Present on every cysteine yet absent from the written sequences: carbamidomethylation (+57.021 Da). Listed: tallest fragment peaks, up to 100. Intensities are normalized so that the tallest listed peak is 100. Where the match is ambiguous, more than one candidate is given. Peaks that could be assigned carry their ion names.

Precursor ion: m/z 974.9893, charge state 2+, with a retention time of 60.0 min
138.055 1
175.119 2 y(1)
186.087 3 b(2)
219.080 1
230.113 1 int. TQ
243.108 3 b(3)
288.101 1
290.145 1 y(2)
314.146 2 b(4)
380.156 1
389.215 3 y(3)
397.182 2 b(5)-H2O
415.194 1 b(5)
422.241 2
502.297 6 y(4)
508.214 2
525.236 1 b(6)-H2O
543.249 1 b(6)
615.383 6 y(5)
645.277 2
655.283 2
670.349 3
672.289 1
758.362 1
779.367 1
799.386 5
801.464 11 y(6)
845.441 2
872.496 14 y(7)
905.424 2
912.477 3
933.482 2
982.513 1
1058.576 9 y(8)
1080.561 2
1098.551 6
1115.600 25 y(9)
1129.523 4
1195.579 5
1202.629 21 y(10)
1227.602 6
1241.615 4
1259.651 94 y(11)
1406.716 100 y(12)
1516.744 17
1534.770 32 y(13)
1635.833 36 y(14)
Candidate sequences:
#1 NAGATQFGSGWAWLLVDR (99%)
PTMs: none
Elemental formula: C89H129N25O25
Calculated monoisotopic mass: 1947.9591 Da
Mass error: +2.5 ppm
Explained intensity: 83%
Bond coverage: 16 of 17
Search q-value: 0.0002
Protein match: Superoxide dismutase (PPAR00522_LOCUS9957, A0A7S0YJF9)
Order taken from the database: N1-A2

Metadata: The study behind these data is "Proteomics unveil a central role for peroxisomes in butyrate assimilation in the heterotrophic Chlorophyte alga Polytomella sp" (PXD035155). The origin of the sample is Polytomella sp. SAG 198.80. The sample: strain: SAG 198.80; material: cells; medium: HBP medium with butyrate (1 gC/L); time: exponential growth phase. Peptides were generated by digestion with trypsin. The mass spectrometer was Q Exactive HF.